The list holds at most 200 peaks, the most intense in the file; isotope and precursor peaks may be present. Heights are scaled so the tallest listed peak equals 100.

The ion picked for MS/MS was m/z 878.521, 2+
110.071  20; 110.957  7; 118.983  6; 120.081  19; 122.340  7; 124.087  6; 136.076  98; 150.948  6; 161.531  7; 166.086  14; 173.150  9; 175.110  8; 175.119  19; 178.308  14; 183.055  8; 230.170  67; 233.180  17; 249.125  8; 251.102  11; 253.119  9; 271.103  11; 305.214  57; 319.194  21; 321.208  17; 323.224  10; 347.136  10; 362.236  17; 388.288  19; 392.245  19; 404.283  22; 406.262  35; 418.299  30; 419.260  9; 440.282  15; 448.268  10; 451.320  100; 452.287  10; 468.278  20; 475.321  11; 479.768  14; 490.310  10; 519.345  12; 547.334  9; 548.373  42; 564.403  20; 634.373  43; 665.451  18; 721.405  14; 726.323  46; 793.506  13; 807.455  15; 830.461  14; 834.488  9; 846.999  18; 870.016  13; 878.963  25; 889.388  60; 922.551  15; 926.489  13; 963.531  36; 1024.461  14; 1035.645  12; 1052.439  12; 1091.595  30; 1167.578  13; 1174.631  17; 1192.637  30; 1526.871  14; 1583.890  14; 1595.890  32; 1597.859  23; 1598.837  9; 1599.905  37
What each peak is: y1+ = 451.320, tag ion = 305.214, b3+ = 634.373, b6+ = 963.531, b1+ = 406.262, b7+ = 1091.595, b8+ = 1192.637, y2+ = 564.403, y3+ = 665.451, b8-H2O+ = 1174.631, y5+ = 922.551, b4+ = 721.405, y4+ = 793.506, b2+ = 519.345, y6+ = 1035.645, b5+ = 834.488
Assignment: (tmtpro)-TLDSLEQTIK(tmtpro)
Match probability: 99%
Competing matches: none found
Modifications: a TMTpro tag on the N-terminus and a TMTpro tag on K10
Calculated monoisotopic mass: 1755.0275 Da
Explained intensity: 30%
Cleavages seen: 9 of 9
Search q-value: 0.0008
Precursor neutral mass: 1755.027 Da
Residues whose order the peaks leave open: none

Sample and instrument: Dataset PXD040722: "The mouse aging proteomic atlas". Species of origin: Mus musculus. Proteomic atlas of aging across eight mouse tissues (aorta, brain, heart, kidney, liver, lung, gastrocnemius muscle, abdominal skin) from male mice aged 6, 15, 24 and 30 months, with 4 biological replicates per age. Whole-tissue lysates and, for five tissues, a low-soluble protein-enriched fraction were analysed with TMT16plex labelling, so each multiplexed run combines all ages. Conditions of this sample: strain: C57BL/6J; genotype: wild type; mixed in run: ages 6, 15, 24 and 30 months. Peptides were generated by digestion with trypsin. Note that the instrument was Orbitrap Fusion Lumos.